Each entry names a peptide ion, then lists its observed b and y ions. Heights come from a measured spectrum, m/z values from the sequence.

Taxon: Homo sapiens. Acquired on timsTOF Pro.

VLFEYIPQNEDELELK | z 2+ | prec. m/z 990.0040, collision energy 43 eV
pic 489.271 / 48 b4, pic 502.324 / 59 y4, pic 631.366 / 48 y5, pic 652.334 / 100 b5, pic 746.393 / 27 y6, pic 765.418 / 57 b6, pic 989.479 / 68 y8, pic 1117.537 / 27 y9
pic 1214.590 / 41 y10, pic 1327.674 / 24 y11, pic 1490.737 / 64 y12

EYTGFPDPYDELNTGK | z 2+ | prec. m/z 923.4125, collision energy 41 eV
pic 293.113 / 51 b2, pic 394.161 / 52 b3, pic 451.182 / 100 b4, pic 598.251 / 98 b5, pic 661.352 / 70 y6, pic 695.304 / 40 b6, pic 776.378 / 73 y7, pic 810.330 / 57 b7
pic 1036.495 / 22 y9, pic 1248.574 / 91 y11, pic 1452.664 / 47 y13

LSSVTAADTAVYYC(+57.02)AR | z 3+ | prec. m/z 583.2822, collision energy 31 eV
pic 406.187 / 37 y3, pic 488.271 / 34 b5, pic 502.237 / 51 y8 2+, pic 559.309 / 33 b6, pic 569.250 / 41 y4, pic 630.346 / 49 b7, pic 732.313 / 100 y5, pic 745.373 / 36 b8
pic 831.382 / 30 y6, pic 846.420 / 36 b9, pic 902.419 / 32 y7, pic 917.457 / 43 b10, pic 1189.531 / 32 y10

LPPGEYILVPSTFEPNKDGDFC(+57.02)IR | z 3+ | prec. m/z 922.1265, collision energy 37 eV
pic 308.197 / 64 b3, pic 494.261 / 82 b5, pic 595.302 / 44 y4, pic 611.288 / 91 y10 2+, pic 657.324 / 88 b6, pic 767.350 / 29 y6, pic 770.408 / 72 b7, pic 882.377 / 34 y7
pic 883.492 / 38 b8, pic 891.909 / 100 y15 2+, pic 941.444 / 46 y16 2+, pic 982.561 / 42 b9, pic 997.986 / 86 y17 2+, pic 1010.472 / 27 y8, pic 1054.528 / 44 y18 2+, pic 1085.539 / 41 b20 2+
pic 1136.059 / 49 y19 2+, pic 1200.581 / 14 y20 2+, pic 1221.568 / 35 y10, pic 1229.091 / 57 y21 2+, pic 1277.618 / 28 y22 2+

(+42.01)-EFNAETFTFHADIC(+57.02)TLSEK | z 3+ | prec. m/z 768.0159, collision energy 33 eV
pic 319.129 / 82 b2, pic 363.187 / 80 y3, pic 433.172 / 62 b3, pic 504.209 / 37 b4, pic 577.319 / 51 y5, pic 587.282 / 69 y10 2+, pic 633.251 / 35 b5, pic 737.350 / 100 y6
pic 784.874 / 58 y13 2+, pic 835.398 / 82 y14 2+, pic 899.919 / 67 y15 2+, pic 935.438 / 77 y16 2+, pic 965.461 / 15 y8, pic 992.459 / 75 y17 2+, pic 1036.498 / 32 y9, pic 1065.994 / 61 y18 2+
pic 1173.557 / 8 y10, pic 1421.673 / 33 y12

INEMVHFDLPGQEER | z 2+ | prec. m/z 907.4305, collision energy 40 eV
pic 357.177 / 100 b3, pic 433.204 / 71 y3, pic 488.217 / 63 b4, pic 715.337 / 63 y6, pic 724.345 / 75 b6, pic 828.421 / 34 y7, pic 943.448 / 43 y8, pic 986.440 / 57 b8
pic 1090.516 / 19 y9, pic 1099.524 / 67 b9, pic 1196.577 / 53 b10, pic 1227.575 / 40 y10, pic 1326.644 / 50 y11, pic 1381.657 / 46 b12

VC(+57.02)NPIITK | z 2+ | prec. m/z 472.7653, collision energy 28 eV
pic 248.160 / 15 y2, pic 260.106 / 16 b2, pic 361.245 / 39 y3, pic 374.149 / 17 b3, pic 471.202 / 2 b4, pic 474.329 / 17 y4, pic 571.381 / 68 y5, pic 584.286 / 12 b5
pic 685.424 / 100 y6, pic 845.455 / 45 y7

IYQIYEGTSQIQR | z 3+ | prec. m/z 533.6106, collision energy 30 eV
pic 303.178 / 99 y2, pic 405.213 / 39 b3, pic 416.262 / 84 y3, pic 518.297 / 73 b4, pic 544.320 / 69 y4, pic 631.352 / 100 y5, pic 681.361 / 49 b5, pic 732.400 / 54 y6
pic 789.421 / 59 y7, pic 918.464 / 59 y8, pic 968.472 / 7 b8, pic 1081.527 / 47 y9

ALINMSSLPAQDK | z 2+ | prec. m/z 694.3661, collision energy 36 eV
pic 298.213 / 28 b3, pic 390.198 / 25 y3, pic 412.255 / 23 b4, pic 558.288 / 100 y5, pic 630.328 / 27 b6, pic 671.372 / 42 y6, pic 758.404 / 44 y7, pic 845.436 / 62 y8
pic 976.477 / 19 y9, pic 1090.520 / 8 y10, pic 1203.604 / 25 y11

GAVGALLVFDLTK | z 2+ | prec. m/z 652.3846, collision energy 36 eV
pic 228.134 / 61 b3, pic 356.193 / 73 b5, pic 469.277 / 41 b6, pic 476.271 / 80 y4, pic 623.340 / 100 y5, pic 722.408 / 38 y6, pic 835.492 / 57 y7, pic 948.576 / 44 y8
pic 1076.635 / 52 y10

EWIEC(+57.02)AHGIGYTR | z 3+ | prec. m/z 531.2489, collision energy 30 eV
pic 402.212 / 43 y7 2+, pic 437.730 / 15 y8 2+, pic 439.230 / 39 y3, pic 496.251 / 33 y4, pic 517.745 / 41 y9 2+, pic 582.267 / 37 y10 2+, pic 609.336 / 39 y5, pic 638.809 / 39 y11 2+
pic 666.357 / 40 y6, pic 731.848 / 14 y12 2+, pic 803.416 / 100 y7, pic 874.453 / 17 y8, pic 1034.484 / 7 y9

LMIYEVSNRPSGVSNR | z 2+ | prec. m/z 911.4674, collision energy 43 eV
pic 521.279 / 91 b4, pic 716.369 / 49 y7, pic 749.390 / 38 b6, pic 836.422 / 62 b7, pic 1106.566 / 100 b9

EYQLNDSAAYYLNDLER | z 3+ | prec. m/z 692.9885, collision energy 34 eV
pic 417.246 / 36 y3, pic 421.172 / 44 b3, pic 461.735 / 82 y7 2+, pic 532.273 / 62 y4, pic 534.256 / 39 b4, pic 646.315 / 100 y5, pic 648.299 / 48 b5, pic 715.333 / 51 y12 2+
pic 759.400 / 72 y6, pic 763.326 / 60 b6, pic 850.358 / 92 b7, pic 921.395 / 37 b8, pic 922.463 / 81 y7, pic 992.432 / 50 b9, pic 1085.526 / 63 y8, pic 1155.495 / 72 b10
pic 1156.563 / 71 y9, pic 1227.600 / 56 y10